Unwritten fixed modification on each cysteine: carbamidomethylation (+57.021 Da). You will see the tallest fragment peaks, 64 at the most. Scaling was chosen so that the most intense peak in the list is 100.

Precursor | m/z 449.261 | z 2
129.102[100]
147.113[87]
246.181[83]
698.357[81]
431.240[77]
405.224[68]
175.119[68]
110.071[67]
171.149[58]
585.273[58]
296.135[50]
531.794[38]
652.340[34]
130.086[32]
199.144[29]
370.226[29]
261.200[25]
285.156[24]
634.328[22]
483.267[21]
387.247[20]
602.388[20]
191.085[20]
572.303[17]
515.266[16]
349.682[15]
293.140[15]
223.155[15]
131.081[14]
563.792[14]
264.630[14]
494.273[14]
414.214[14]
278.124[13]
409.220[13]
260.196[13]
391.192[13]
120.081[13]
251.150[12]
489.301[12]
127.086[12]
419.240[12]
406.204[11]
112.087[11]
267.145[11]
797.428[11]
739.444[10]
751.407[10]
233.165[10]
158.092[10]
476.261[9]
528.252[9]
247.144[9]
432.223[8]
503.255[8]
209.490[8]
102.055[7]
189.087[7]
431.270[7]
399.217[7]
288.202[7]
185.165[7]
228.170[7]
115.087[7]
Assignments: y1 (147.113); y2 (246.181); y4 (489.301); y5 (602.388); y6 (739.444); y6 2+ (370.226); b3 (296.135); b4 (409.220); b6 (652.340); b7 (751.407); y1-H2O (129.102); y1-NH3 (130.086); y2-H2O (228.170); b3-H2O (278.124); b6-H2O (634.328); a2 (131.081); int(HIKD) (494.273); immonium H (110.071)
Peptide: SAHIKDVK
Match confidence: near certain
Modified residues: none; Intensity explained: 40%; Backbone bonds with an ion: 5 of 7; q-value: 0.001; Organism: Homo sapiens; Precursor neutral mass: 896.507 Da; Cleavage: one end was not made by the enzyme; Order taken from the database: S1-A2, K5-D6

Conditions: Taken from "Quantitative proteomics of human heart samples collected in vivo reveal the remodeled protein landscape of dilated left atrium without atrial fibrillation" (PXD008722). Sample from Homo sapiens. Experimental condition: material: right atrium biopsy; clinical group: mitral valve regurgitation; fraction: 1. Proteins were cut into peptides with trypsin. Mass spectrometer: Q Exactive. Fragmentation method: HCD.